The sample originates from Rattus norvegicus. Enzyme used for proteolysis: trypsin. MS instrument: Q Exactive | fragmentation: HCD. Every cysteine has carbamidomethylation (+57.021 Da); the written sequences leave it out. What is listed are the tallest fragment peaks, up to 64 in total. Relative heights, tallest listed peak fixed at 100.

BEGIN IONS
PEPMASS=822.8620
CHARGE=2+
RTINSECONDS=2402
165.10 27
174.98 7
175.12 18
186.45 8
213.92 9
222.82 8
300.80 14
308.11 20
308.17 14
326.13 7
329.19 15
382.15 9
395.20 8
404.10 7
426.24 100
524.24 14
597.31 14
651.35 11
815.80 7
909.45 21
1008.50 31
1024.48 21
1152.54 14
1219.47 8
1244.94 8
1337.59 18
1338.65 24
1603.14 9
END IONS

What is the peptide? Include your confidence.
FCGQQDSPQGNPPGR (confident)

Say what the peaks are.
y1: 175.12
b2: 308.11
y3: 329.19
y4: 426.24
y6: 597.31
y9: 909.45
y10: 1024.48
y11: 1152.54
b11: 1219.47

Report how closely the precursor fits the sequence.
Compared with the calculated m/z (822.8628), the error amounts to -1.0 ppm.

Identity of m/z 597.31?
m/z 597.31 is due to y6, that is, the last 6 residues (GNPPGR), charge 1+.

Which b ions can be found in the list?
b2 and b11.

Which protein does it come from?
Complement C1r subcomponent (C1r, B5DEH7), residues 88 to 102 (not unique: other genes encoding it, 1).